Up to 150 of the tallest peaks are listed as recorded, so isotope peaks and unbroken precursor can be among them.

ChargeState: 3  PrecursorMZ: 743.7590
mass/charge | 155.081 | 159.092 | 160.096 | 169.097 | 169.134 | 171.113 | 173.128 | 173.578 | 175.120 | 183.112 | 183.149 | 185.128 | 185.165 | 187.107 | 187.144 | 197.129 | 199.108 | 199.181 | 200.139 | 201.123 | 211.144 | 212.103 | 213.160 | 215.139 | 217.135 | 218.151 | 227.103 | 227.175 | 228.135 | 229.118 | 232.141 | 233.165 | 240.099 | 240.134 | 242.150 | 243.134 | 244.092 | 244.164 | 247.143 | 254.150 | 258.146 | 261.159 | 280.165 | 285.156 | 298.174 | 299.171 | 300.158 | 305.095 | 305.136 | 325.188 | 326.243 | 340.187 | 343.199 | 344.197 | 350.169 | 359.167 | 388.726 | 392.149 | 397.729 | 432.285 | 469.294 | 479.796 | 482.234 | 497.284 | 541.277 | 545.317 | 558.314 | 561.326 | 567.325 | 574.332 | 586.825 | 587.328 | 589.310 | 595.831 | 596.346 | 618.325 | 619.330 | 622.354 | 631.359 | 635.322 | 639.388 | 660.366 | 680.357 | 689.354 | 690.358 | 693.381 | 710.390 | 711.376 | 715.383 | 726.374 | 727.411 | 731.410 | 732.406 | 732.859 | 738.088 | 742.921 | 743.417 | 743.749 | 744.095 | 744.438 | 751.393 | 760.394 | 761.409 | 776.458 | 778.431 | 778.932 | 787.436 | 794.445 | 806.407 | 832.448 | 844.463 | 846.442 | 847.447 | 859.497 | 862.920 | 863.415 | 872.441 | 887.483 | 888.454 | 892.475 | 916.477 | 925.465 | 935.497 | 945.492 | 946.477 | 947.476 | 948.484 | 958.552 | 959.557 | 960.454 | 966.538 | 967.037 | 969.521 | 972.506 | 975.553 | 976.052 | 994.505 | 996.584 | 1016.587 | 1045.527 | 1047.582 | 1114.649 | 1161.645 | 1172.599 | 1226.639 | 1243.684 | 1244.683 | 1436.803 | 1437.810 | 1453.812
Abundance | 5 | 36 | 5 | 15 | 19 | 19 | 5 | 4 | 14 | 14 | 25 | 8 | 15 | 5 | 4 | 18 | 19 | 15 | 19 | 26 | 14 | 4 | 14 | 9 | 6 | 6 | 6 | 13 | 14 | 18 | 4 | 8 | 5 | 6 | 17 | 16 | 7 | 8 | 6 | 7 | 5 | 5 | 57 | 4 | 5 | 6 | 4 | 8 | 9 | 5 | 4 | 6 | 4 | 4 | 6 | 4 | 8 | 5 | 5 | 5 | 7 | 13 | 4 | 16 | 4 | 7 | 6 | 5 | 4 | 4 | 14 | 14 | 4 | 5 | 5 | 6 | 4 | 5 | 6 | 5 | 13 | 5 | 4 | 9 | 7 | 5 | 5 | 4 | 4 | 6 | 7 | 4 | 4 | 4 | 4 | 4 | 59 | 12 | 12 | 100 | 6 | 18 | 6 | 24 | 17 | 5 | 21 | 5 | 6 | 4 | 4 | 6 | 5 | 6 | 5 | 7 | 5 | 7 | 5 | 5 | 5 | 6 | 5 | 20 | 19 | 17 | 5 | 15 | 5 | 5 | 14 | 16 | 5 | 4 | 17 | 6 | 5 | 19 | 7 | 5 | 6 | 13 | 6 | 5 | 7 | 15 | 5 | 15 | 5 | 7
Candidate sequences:
1. T[Dehydrated]PVFVLHPIEGVVNALETLAK (confidence 30%)
Peak annotations: y2-H2O (200.139) | y2-NH3 (201.123) | y2 (218.151) | b3 (280.165) | internal VNA (285.156) | internal NAL (299.171) | internal PIE (340.187) | internal PVF (344.197) | b7^2 (388.726) | y4 (432.285) | internal FVLH (497.284) | b10^2 (558.314) | y5 (561.326) | b11^2 (586.825) | b11^2+i (587.328) | y12^2 (622.354) | b6 (639.388) | y14^2 (727.411) | prec-NH3^3 (738.088) | b7 (776.458) | b15^2 (778.431) | b15^2+i (778.932) | y15-NH3^2 (787.436) | y8 (859.497) | y9 (958.552) | y9+i (959.557) | y18-H2O^2 (966.538) | y18-H2O^2+i (967.037) | y18^2 (975.553) | y18^2+i (976.052) | y19-NH3^2 (1016.587) | y11 (1114.649) | y12-NH3 (1226.639) | y12 (1243.684) | y12+i (1244.683) | y14-NH3 (1436.803) | y14-NH3+i (1437.810) | y14 (1453.812)

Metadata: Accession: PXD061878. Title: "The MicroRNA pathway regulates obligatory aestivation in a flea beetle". The sample is from Psylliodes chrysocephalus. Sample details: material: whole body, adult females (pool of 4). Proteins were subjected to digestion with trypsin. MS/MS on Q Exactive, fragmentation by HCD.